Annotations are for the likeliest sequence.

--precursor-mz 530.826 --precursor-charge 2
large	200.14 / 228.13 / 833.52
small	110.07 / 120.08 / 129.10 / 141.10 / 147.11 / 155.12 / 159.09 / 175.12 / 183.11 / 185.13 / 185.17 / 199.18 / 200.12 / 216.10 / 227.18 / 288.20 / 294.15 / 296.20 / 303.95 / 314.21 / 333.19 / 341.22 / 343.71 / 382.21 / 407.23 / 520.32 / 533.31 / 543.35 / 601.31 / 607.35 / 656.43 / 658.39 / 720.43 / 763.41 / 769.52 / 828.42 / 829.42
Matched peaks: 147.11 y1 +K, 294.15 y2 +M[Oxidation], 407.23 y3 +L, 520.32 y4 +L, 607.35 y5 +S, 720.43 y6 +L, 833.52 y7 +L, 228.13 b2 +NI, 341.22 b3 +L, 129.10 y1-H2O, 543.35 y5-CH4SO, 656.43 y6-CH4SO, 769.52 y7-CH4SO, 200.14 a2, 199.18 IL-CO internal, 227.18 IL internal, 296.20 LLS-H2O internal, 314.21 LLS internal
Best candidate: NILLSLLM[Oxidation]K
Reliability: 0.99
PTMs: oxidation on M8; Monoisotopic mass: 1059.6362 Da; Share of listed intensity explained: 69%; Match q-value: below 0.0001; Protein: Collagen alpha-4(VI) chain (Col6a4, A2AX52); Taxon: Mus musculus; Precursor neutral mass: 1059.637 Da

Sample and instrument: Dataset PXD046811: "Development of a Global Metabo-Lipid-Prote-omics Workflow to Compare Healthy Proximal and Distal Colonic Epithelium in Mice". The sample comes from Mus musculus. Experimental condition: genotype: wild type; health: healthy. The proteins were cleaved with trypsin. Acquired on Q Exactive HF-X with HCD.